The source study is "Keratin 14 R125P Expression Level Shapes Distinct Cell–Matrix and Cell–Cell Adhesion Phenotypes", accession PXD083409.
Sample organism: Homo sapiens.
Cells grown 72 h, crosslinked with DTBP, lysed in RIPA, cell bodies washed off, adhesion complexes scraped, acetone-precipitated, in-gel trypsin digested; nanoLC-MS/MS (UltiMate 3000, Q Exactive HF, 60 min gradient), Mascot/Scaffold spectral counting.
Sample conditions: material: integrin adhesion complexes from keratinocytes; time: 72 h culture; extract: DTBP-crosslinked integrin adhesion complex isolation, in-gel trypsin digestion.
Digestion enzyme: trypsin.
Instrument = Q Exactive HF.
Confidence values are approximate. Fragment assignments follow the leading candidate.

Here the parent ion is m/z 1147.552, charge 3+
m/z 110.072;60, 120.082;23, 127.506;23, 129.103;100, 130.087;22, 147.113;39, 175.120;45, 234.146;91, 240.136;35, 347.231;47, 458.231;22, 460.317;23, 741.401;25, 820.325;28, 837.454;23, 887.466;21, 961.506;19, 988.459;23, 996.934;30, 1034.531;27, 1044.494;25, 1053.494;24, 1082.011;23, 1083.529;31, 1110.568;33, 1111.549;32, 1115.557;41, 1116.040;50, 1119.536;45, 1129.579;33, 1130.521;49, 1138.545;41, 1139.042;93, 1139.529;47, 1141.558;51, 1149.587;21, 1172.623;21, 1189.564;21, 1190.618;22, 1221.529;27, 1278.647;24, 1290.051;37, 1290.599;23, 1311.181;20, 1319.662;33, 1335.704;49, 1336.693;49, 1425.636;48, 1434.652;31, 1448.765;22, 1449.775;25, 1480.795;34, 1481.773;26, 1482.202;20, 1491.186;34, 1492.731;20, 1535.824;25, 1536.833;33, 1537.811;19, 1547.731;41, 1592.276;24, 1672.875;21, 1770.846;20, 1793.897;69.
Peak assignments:
y_1	147.113
y_2	234.146
y_3	347.231
y_4	460.317
y_14	1278.647
y_15	1335.704
y_16	1448.765
y_17	1535.824
y_18	1672.875
y_19²⁺	887.466
y_23²⁺	1110.568
y_26²⁺	1311.181
y_31²⁺	1592.276
b_4	458.231
b_7	820.325
b_17²⁺	996.934
b_25²⁺	1290.051
b_28²⁺	1434.652
b_29²⁺	1491.186
y_1-H2O	129.103
y_1-NH3	130.087
y_30-H2O²⁺	1547.731
b_2-H2O	240.136
b_28-H2O²⁺	1425.636
prec-H2O³⁺	1141.558
immonium H	110.072
immonium F	120.082
y_16 isotope	1449.775
y_17 isotope	1536.833
What it could be: {"KEAESC[Carbamidomethyl]DC[Carbamidomethyl]LQGFQ[Deamidated]LTHSLGGGTGSGMGTLLISK": "tentative", "KEAESC[Carbamidomethyl]DC[Carbamidomethyl]LQ[Deamidated]GFQLTHSLGGGTGSGMGTLLISK": "speculative", "KEAESC[Carbamidomethyl]DC[Carbamidomethyl]LQGFQLTHSLGGGTGSGMGTLLISK at M+1": "speculative"}
Observed mass: 3439.634 Da